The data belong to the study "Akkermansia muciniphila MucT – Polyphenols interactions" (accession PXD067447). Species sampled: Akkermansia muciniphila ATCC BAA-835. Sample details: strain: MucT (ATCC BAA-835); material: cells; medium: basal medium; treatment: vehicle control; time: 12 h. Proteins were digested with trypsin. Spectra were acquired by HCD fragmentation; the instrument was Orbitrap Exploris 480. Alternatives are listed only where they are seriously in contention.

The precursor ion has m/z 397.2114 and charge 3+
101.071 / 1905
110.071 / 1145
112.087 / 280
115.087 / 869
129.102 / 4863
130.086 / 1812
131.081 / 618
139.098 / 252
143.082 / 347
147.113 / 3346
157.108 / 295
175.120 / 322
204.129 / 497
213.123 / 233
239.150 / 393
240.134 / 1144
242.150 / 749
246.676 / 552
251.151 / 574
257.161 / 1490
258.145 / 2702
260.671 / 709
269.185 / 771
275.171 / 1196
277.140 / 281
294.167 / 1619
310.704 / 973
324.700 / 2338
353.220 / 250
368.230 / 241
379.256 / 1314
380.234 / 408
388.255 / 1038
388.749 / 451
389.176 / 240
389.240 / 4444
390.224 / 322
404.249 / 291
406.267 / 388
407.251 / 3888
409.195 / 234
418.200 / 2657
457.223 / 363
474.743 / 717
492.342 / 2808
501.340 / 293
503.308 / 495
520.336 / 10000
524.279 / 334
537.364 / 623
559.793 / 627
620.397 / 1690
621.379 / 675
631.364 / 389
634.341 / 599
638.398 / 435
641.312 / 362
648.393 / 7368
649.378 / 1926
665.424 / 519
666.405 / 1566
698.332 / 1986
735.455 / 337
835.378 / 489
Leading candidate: AAVLHGGGTNHR
Certainty: 90%
Other candidates: none close
Mods: none; Molecular formula: C49H80N20O15; Precursor error: +1.0 ppm; Matched intensity: 15%; Bonds covered: 7 of 11; Protein match: Probable nicotinate-nucleotide pyrophosphorylase [carboxylating] (Amuc_1263, B2URK3)
Marked peaks:
m/z 418.20: y8^2+
m/z 698.33: y7
m/z 294.17: y2-H2O
m/z 110.07: imm(H)
m/z 115.09: a2
m/z 242.15: b3
m/z 474.74: y9^2+
m/z 559.79: y11^2+
m/z 641.31: y6
m/z 143.08: b2
m/z 524.28: y10^2+
m/z 175.12: y1
m/z 157.11: y1-H2O
m/z 112.09: imm(R-NH3)
m/z 409.20: y3-NH3